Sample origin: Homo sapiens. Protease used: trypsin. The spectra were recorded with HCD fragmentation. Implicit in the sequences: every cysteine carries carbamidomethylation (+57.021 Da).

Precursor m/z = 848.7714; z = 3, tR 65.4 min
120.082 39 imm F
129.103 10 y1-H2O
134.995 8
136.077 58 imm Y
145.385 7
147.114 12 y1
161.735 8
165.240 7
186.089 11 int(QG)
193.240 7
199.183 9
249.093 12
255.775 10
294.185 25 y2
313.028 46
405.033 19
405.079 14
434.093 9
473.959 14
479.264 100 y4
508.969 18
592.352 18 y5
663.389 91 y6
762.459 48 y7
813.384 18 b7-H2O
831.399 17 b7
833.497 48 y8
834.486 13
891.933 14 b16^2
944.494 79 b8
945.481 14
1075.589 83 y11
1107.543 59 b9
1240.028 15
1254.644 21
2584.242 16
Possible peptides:
- KEM[Oxidation]EPISIYFSQGGQAVAIGQFK - firm
Formula: C115H178N28O35S
Calculated monoisotopic mass: 2543.2730 Da
Precursor mass error: +7.6 ppm
Explained intensity: 73%
Bond coverage: 11 of 22
Residues the ladder does not order: K1-S7, F10-Q12, G13-Q15, G20-Q21